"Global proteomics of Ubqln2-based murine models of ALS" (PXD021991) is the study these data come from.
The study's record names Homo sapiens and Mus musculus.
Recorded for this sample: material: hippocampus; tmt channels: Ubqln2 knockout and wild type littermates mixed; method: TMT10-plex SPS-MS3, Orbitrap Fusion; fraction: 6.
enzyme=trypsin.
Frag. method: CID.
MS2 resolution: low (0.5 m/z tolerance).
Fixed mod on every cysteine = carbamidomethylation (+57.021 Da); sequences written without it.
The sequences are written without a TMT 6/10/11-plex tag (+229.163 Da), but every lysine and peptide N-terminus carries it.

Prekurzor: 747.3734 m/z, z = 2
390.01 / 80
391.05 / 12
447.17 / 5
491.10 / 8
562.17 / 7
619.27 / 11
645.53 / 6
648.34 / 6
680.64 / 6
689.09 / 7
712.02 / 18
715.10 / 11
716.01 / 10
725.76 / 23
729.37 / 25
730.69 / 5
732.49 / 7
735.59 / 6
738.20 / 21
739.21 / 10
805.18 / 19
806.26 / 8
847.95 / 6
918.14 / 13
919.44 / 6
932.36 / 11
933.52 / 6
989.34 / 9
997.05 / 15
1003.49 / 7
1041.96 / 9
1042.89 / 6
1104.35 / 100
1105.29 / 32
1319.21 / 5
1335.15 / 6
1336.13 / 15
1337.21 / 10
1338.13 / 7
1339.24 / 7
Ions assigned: 689.09 = y7; 932.36 = y9 +GW; 1104.35 = y11 +TA; 491.10 = b2 +CT; 562.17 = b3 +A; 619.27 = b4 +G; 805.18 = b5 +W; 989.34 = b7 +LA; 390.01 = y4 or b1; 738.20 = prec-H2O 2+; 806.26 = b5 iso1; 933.52 = y9 iso1; 1105.29 = y11 iso1
ID: CTAGWLADGSAR
Confidence in the match: 0.99
Also possible: n/a
Molecular formula: C60[13C]4H101N18[15N]O20S
Calculated monoisotopic mass: 1492.7296 Da
Error: +1.8 ppm
Cleavages seen: 6 of 11
Precursor neutral mass: 1492.732 Da
Order not fixed by the main ion series: L6-A7, D8-R12